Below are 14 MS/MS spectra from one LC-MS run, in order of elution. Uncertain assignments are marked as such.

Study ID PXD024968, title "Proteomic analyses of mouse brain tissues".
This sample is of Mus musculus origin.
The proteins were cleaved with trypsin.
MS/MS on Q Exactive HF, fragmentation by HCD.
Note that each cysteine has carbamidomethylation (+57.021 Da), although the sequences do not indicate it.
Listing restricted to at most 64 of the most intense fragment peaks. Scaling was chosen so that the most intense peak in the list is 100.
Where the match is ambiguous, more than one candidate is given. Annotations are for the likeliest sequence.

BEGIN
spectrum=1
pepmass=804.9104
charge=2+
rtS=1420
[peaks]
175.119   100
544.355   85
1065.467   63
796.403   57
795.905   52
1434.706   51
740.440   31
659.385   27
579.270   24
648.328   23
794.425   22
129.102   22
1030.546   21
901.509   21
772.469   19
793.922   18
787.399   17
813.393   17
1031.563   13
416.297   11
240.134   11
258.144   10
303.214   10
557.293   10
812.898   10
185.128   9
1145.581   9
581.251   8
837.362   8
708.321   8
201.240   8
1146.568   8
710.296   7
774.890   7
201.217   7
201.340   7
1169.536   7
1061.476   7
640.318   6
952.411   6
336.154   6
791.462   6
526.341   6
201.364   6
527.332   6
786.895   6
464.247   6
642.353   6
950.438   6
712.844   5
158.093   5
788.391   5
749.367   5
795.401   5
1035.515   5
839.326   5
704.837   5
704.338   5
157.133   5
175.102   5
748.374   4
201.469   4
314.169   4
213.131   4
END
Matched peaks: 175.119 = y1; 303.214 = y2; 416.297 = y3; 544.355 = y4; 659.385 = y5; 772.469 = y6; 901.509 = y7; 1030.546 = y8; 1145.581 = y9; 712.844 = y11^2; 748.374 = y12^2; 185.128 = b2; 336.154 = b3; 464.247 = b4; 579.270 = b5; 708.321 = b6; 837.362 = b7; 950.438 = b8; 1065.467 = b9; 1434.706 = b12; 158.093 = y1-NH3; 527.332 = y4-NH3; 642.353 = y5-NH3; 704.338 = y11-NH3^2; 157.133 = a2; 795.905 = precursor-H2O^2; 796.403 = precursor-NH3^2; 704.837 = y11-NH3^2+i
Leading candidate: IAEKDEEIDQLKR with a sodium ion in place of a proton (+21.982 Da); the site is not settled (90%)
Measured neutral mass: 1607.806 Da

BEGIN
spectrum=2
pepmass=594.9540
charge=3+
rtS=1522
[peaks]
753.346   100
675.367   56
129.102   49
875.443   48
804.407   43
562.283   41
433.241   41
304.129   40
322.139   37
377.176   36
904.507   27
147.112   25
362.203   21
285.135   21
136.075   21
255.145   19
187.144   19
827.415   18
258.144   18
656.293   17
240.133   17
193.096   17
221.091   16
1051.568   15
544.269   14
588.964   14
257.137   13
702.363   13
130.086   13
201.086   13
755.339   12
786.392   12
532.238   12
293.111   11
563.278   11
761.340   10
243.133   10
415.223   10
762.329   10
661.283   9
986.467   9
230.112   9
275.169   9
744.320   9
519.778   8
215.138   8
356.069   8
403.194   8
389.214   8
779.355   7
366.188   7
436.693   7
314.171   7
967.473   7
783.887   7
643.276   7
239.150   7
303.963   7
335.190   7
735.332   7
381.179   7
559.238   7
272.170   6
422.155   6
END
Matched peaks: 147.112 = y1; 275.169 = y2; 362.203 = y3; 433.241 = y4; 562.283 = y5; 675.367 = y6; 804.407 = y7; 875.443 = y8; 779.355 = b6; 129.102 = y1-H2O; 130.086 = y1-NH3; 258.144 = y2-NH3; 544.269 = y5-H2O; 786.392 = y7-H2O; 986.467 = y9-NH3; 239.150 = b2-H2O; 240.133 = b2-NH3; 403.194 = b3-NH3; 532.238 = b4-NH3; 661.283 = b5-NH3; 761.340 = b6-H2O; 762.329 = b6-NH3; 381.179 = b6-H2O^2; 201.086 = internal-AE; 215.138 = internal-EL-CO; 230.112 = internal-TQ; 243.133 = internal-EL; 293.111 = internal-YE; 314.171 = internal-AEL; 422.155 = internal-YEE; 136.075 = immonium Y
Leading candidate: QKYEETQAELEASQK as its M+1 isotope (80%) or QKYEETQ(deam)AELEASQK (5%)
Measured neutral mass: 1781.840 Da (M+1 peak)

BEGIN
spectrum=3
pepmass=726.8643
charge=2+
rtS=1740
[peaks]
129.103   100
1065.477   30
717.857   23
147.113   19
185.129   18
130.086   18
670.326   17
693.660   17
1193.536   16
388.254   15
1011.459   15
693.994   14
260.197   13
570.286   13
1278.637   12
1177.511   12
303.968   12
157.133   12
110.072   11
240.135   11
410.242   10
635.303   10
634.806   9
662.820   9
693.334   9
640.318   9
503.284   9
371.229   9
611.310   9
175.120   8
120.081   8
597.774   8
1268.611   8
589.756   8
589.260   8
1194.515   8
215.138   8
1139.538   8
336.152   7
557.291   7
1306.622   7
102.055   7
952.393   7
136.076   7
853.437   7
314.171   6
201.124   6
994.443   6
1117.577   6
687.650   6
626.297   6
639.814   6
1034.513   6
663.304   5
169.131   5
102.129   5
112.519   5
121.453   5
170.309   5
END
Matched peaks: 147.113 = y1; 260.197 = y2; 388.254 = y3; 503.284 = y4; 1011.459 = y8; 1139.538 = y9; 570.286 = y9^2; 1268.611 = y10; 634.806 = y10^2; 670.326 = y11^2; 185.129 = b2; 314.171 = b3; 557.291 = b5; 1065.477 = b9; 1193.536 = b10; 1306.622 = b11; 129.103 = y1-H2O; 130.086 = y1-NH3; 371.229 = y3-NH3; 994.443 = y8-NH3; 626.297 = y10-NH3^2; 157.133 = a2; 717.857 = precursor-H2O^2; 102.055 = immonium E; 635.303 = y10^2+i
Leading candidate: IAEKDEEIDQLK with a sodium ion in place of a proton (+21.982 Da) (unlocalised) (90%)
Measured neutral mass: 1451.714 Da

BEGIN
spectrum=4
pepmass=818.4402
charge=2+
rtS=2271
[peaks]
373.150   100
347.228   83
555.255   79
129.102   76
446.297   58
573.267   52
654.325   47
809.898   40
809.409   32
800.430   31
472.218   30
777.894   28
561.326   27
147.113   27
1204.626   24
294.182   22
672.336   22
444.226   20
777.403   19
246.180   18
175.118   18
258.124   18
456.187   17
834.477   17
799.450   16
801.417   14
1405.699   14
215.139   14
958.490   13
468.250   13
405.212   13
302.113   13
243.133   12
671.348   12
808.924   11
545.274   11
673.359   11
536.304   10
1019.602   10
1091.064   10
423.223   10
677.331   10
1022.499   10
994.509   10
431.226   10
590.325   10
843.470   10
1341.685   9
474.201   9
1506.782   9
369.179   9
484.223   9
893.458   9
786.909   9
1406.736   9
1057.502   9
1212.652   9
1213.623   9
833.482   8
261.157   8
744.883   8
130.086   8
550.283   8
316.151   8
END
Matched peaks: 147.113 = y1; 294.182 = y2; 423.223 = y3; 536.304 = y4; 673.359 = y5; 893.458 = y7; 994.509 = y8; 1204.626 = y10; 1405.699 = y13; 1506.782 = y14; 431.226 = b5; 550.283 = b11^2; 1212.652 = b12; 1341.685 = b13; 671.348 = b13^2; 744.883 = b14^2; 129.102 = y1-H2O; 130.086 = y1-NH3; 405.212 = y3-H2O; 808.924 = precursor-H2O^2; 809.409 = precursor-NH3^2
Leading candidate: KTGGSPITGYHIEFK as its M+1 isotope (90%)
Measured neutral mass: 1634.866 Da (M+1 peak) | Order not shown by the fragments: G3-S5, P6-I7, G9-Y10

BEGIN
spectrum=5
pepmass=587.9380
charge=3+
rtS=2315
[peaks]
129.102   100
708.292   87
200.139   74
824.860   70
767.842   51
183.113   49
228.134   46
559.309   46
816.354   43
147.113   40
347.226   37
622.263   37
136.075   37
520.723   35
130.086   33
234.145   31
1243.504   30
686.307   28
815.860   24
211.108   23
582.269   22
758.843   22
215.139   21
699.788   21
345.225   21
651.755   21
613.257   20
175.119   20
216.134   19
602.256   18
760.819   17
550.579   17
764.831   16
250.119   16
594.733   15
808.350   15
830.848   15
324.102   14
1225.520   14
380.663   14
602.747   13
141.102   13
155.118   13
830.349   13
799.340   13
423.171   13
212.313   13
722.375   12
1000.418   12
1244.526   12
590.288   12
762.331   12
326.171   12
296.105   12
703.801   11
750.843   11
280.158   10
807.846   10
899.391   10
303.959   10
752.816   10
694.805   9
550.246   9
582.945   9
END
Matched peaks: 147.113 = y1; 234.145 = y2; 347.226 = y3; 559.309 = y5; 280.158 = y5^2; 722.375 = y6; 1243.504 = y10; 622.263 = y10^2; 686.307 = y11^2; 767.842 = y12^2; 824.860 = y13^2; 550.246 = y13^3; 228.134 = b2; 520.723 = b8^2; 602.256 = b9^2; 708.292 = b11^2; 764.831 = b12^2; 808.350 = b13^2; 129.102 = y1-H2O; 130.086 = y1-NH3; 216.134 = y2-H2O; 1225.520 = y10-H2O; 613.257 = y10-H2O^2; 758.843 = y12-H2O^2; 815.860 = y13-H2O^2; 816.354 = y13-NH3^2; 211.108 = b2-NH3; 699.788 = b11-NH3^2; 799.340 = b13-H2O^2; 200.139 = a2; 582.269 = precursor-NH3^3; 326.171 = internal-PDL; 136.075 = immonium Y; 550.579 = y13^3+i
Leading candidate: LNYKPQEEYPDLSK and a calcium ion in place of two protons (+37.947 Da), position not fixed by the fragments (90%)
Measured neutral mass: 1760.792 Da

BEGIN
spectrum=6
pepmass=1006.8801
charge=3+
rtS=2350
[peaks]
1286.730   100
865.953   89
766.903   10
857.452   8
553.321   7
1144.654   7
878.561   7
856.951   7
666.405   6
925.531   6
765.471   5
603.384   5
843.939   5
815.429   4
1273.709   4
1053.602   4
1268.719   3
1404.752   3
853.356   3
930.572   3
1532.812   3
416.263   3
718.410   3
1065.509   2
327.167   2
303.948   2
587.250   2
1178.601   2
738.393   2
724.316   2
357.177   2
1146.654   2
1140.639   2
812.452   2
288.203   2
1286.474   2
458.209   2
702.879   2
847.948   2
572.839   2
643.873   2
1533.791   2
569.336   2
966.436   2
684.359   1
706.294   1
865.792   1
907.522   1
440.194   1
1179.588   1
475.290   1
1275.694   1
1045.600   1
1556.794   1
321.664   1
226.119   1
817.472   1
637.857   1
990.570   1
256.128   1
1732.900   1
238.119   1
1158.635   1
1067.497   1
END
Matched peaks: no assignments
Leading candidate: unidentified
Measured neutral mass: 3017.618 Da

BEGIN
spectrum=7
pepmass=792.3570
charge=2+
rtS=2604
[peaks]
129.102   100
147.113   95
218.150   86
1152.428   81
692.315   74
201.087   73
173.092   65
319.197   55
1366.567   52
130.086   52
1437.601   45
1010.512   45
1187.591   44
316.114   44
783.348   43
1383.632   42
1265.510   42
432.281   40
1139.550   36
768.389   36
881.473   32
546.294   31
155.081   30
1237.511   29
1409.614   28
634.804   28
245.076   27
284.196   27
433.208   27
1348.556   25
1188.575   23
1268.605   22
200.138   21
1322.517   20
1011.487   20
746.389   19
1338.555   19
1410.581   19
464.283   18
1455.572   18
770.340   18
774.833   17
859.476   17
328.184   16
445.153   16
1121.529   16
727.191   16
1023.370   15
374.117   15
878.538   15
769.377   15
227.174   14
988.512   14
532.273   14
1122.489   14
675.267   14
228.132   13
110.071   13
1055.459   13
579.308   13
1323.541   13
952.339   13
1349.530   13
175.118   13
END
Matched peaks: 147.113 = y1; 218.150 = y2; 319.197 = y3; 432.281 = y4; 746.389 = y7; 859.476 = y8; 1010.512 = y9; 1139.550 = y10; 1268.605 = y11; 634.804 = y11^2; 1383.632 = y12; 692.315 = y12^2; 201.087 = b2; 316.114 = b3; 445.153 = b4; 952.339 = b8; 1023.370 = b9; 1152.428 = b10; 1265.510 = b11; 1366.567 = b12; 1437.601 = b13; 129.102 = y1-H2O; 130.086 = y1-NH3; 200.138 = y2-H2O; 1121.529 = y10-H2O; 1348.556 = b12-H2O; 1349.530 = b12-NH3; 173.092 = a2; 1237.511 = a11; 783.348 = precursor-H2O^2; 228.132 = internal-IN; 245.076 = internal-ED; 374.117 = internal-EDE
Leading candidate: AEDEEEINAELTAK, carrying a sodium ion in place of a proton (+21.982 Da) at an undetermined site (90%)
Measured neutral mass: 1582.699 Da

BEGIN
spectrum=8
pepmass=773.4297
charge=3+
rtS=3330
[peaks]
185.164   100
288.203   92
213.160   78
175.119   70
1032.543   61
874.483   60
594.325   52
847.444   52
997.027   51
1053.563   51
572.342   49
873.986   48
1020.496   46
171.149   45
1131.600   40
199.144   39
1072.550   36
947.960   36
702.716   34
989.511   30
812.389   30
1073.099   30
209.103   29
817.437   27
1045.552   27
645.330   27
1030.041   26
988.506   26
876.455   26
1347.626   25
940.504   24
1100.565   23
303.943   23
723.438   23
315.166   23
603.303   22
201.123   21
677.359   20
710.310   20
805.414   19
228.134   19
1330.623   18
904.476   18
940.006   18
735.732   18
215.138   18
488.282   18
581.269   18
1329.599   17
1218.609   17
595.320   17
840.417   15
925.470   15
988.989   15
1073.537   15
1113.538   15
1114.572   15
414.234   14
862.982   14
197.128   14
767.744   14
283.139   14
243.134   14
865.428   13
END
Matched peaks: 175.119 = y1; 288.203 = y2; 488.282 = y4; 603.303 = y5; 1114.572 = y10; 925.470 = y8-NH3
Leading candidate: EKISFENLKLATELPDAELR as its M+2 isotope (60%)
Measured neutral mass: 2317.267 Da (M+2 peak)

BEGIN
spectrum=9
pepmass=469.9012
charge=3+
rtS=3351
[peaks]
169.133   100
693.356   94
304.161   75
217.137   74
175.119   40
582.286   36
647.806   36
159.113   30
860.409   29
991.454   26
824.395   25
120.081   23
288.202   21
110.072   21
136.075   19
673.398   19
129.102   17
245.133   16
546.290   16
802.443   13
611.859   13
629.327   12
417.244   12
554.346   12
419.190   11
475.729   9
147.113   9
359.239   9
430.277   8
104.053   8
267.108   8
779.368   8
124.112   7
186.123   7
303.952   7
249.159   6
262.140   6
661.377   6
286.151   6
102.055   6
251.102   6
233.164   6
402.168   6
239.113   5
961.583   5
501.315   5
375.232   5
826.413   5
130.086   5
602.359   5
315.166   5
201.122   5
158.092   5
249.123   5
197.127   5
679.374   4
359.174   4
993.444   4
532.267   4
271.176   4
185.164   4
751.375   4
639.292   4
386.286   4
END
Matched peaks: 175.119 = y1; 304.161 = y2; 419.190 = y3; 532.267 = y4; 629.327 = y5; 315.166 = y5^2; 475.729 = y8^2; 582.286 = y10^2; 647.806 = y11^2; 245.133 = b2; 359.174 = b3; 779.368 = b7; 158.092 = y1-NH3; 286.151 = y2-H2O; 402.168 = y3-NH3; 639.292 = y11-NH3^2; 217.137 = a2; 751.375 = a7; 102.055 = immonium E; 104.053 = immonium M
Leading candidate: IMNVIGEPIDER, carrying a sodium ion in place of a proton (+21.982 Da) at an undetermined site (90%)
Measured neutral mass: 1406.682 Da

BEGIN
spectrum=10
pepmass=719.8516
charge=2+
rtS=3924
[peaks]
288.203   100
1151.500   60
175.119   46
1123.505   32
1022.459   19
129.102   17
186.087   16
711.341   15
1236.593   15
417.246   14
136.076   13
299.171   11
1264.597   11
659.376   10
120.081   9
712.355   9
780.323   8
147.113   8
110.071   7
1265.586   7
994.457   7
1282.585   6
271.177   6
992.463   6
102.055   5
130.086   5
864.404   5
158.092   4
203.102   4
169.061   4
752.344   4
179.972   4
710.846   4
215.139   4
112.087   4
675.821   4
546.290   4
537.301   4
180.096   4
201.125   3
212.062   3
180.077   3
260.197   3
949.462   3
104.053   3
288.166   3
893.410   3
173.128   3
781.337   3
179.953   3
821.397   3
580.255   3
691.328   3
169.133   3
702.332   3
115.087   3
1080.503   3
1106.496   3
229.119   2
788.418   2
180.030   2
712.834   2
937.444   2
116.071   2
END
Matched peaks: no assignments
Leading candidate: unknown
Measured neutral mass: 1437.689 Da

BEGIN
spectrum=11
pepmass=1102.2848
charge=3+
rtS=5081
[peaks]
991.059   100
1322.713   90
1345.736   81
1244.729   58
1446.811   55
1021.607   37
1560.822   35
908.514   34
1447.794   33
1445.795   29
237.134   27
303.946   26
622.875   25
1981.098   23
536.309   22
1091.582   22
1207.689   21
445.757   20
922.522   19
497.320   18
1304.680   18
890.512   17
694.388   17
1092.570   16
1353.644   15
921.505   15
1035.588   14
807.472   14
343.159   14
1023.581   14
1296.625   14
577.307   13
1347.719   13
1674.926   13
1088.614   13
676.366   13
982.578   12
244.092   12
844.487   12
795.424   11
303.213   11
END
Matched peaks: 303.213 = y2; 807.472 = y6; 921.505 = y7; 1244.729 = y10; 622.875 = y10^2; 1445.795 = y13; 1560.822 = y14; 1981.098 = y18; 991.059 = y18^2; 237.134 = b2; 694.388 = b7; 795.424 = b8; 908.514 = b9; 1021.607 = b10; 1207.689 = b11; 1322.713 = b12; 1345.736 = y24-H2O^2; 577.307 = b6-H2O; 676.366 = b7-H2O; 890.512 = b9-H2O; 445.757 = b9-H2O^2; 1304.680 = b12-H2O; 343.159 = internal-IDGG; 536.309 = internal-PPLID; 1446.811 = y13+i
Leading candidate: HVSLGTVTLLWDPPLIDGGSPIINYVIEKR as its M+2 isotope (90%)
Measured neutral mass: 3303.833 Da (M+2 peak) | Order not shown by the fragments: H1-V2, S3-V7, P13-I16, G18-S20, P21-I23, Y25-E28, K29-R30

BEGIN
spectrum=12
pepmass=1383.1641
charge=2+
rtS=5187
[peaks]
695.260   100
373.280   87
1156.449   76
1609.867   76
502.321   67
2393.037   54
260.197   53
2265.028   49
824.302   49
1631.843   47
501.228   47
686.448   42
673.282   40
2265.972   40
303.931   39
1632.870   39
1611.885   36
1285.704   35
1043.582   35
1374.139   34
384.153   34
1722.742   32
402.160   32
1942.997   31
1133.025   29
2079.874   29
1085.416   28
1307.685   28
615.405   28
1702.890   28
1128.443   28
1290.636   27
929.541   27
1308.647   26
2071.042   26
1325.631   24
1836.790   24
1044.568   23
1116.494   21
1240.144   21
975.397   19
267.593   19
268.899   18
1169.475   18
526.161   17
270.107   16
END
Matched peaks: 260.197 = y2; 373.280 = y3; 502.321 = y4; 615.405 = y5; 686.448 = y6; 929.541 = y8; 1043.582 = y9; 1285.704 = y11; 1609.867 = y14; 2071.042 = y19; 1325.631 = y25^2; 402.160 = b4; 501.228 = b5; 695.260 = b7; 824.302 = b8; 1085.416 = b11; 1156.449 = b12; 1722.742 = b17; 1836.790 = b18; 2079.874 = b20; 2393.037 = b23; 270.107 = b3-H2O; 384.153 = b4-H2O; 1374.139 = precursor-H2O^2
Leading candidate: DATNVGDEGGFAPNILENNEALELLK with a sodium ion in place of a proton (+21.982 Da); the site is not settled (90%)
Measured neutral mass: 2764.314 Da

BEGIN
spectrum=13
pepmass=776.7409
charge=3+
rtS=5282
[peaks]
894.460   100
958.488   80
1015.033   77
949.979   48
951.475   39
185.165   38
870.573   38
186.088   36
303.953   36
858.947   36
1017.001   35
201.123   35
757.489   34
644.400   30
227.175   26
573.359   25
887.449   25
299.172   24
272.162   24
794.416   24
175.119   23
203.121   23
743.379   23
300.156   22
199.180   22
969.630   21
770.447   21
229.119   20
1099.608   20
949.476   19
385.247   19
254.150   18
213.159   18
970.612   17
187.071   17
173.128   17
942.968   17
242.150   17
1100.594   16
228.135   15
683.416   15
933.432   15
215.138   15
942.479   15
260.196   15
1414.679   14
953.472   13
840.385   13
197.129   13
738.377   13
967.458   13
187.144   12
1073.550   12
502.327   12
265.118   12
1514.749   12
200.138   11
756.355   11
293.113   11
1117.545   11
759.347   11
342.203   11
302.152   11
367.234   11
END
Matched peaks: 175.119 = y1; 794.416 = y13^2; 858.947 = y14^2; 894.460 = y15^2; 958.488 = y16^2; 1015.033 = y17^2; 187.071 = b2; 300.156 = b3; 949.476 = y16-H2O^2; 949.979 = y16-NH3^2; 272.162 = a3; 342.203 = internal-N(deam)LL
Leading candidate: AN(deam)LLQAEIEELRATLEQTER (65%) or ANLLQAEIEELRATLEQTER as its M+1 isotope (25%)
A deamidated peptide is hard to tell from a heavier isotope of the unmodified one.
Measured neutral mass: 2327.201 Da

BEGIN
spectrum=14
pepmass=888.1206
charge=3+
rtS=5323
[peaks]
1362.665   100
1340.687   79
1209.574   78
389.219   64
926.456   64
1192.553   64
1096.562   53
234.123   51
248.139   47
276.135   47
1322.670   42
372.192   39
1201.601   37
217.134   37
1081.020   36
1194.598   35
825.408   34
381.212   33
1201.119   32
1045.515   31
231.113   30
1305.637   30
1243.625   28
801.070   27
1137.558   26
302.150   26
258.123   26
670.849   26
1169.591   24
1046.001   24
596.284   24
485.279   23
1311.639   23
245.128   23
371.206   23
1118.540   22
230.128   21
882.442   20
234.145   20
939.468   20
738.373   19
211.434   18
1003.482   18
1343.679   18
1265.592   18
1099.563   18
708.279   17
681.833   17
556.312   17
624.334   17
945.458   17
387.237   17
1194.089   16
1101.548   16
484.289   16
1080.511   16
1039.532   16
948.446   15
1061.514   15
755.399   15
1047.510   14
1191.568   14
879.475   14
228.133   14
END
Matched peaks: 234.145 = y2; 381.212 = y3; 624.334 = y6; 738.373 = y7; 825.408 = y8; 926.456 = y9; 1039.532 = y10; 1096.562 = y11; 1243.625 = y12; 1340.687 = y13; 670.849 = y13^2; 945.458 = y18^2; 1045.515 = y20^2; 1081.020 = y21^2; 1137.558 = y22^2; 1194.089 = y23^2; 276.135 = b2; 389.219 = b3; 1209.574 = b11; 1322.670 = b12; 258.123 = b2-H2O; 371.206 = b3-H2O; 372.192 = b3-NH3; 484.289 = b4-H2O; 485.279 = b4-NH3; 556.312 = b5-NH3; 755.399 = b7-H2O; 1191.568 = b11-H2O; 1192.553 = b11-NH3; 1305.637 = b12-NH3; 248.139 = a2; 882.442 = precursor-NH3^3; 217.134 = internal-PF-CO; 245.128 = internal-PF; 302.150 = internal-PFG; 1194.598 = y23^2+i
Leading candidate: QFLLAAEAIDDIPFGITSNSGVFSK, carrying a sodium ion in place of a proton (+21.982 Da) at an undetermined site (90%)
Measured neutral mass: 2661.340 Da